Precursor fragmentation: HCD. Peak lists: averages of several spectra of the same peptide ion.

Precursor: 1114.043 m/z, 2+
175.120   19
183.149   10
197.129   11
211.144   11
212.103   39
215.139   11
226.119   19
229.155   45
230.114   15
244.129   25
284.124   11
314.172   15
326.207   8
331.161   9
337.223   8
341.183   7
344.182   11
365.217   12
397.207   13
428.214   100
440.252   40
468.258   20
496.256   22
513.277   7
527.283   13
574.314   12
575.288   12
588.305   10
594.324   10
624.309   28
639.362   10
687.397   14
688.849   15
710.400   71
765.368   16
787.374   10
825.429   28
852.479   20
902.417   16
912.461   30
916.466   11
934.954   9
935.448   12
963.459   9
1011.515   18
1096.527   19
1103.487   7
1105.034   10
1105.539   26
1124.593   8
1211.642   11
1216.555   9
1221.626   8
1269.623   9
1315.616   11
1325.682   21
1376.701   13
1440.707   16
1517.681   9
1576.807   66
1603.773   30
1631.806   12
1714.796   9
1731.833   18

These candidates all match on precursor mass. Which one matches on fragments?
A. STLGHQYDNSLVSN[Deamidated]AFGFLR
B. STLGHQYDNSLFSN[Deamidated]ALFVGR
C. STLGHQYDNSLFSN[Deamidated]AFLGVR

A - STLGHQYDNSLVSN[Deamidated]AFGFLR.

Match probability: 99%
Assigned peaks:
y1 175.120
b4-H2O 341.183
a5 468.258
b5 496.256
b6 624.309
y5 639.362
y6 710.400
b7 787.374
y7 825.429
b8 902.417
y8 912.461
y16^2+ 934.954
y16^2+ isotope 935.448
y17^2+ 963.459
y9 1011.515
b10 1103.487
p-H2O^2+ 1105.034
p-NH3^2+ 1105.539
y10 1124.593
y11 1211.642
b11 1216.555
b12 1315.616
y12 1325.682
y13 1440.707
b14 1517.681
y14 1603.773
y15-NH3 1714.796
y15 1731.833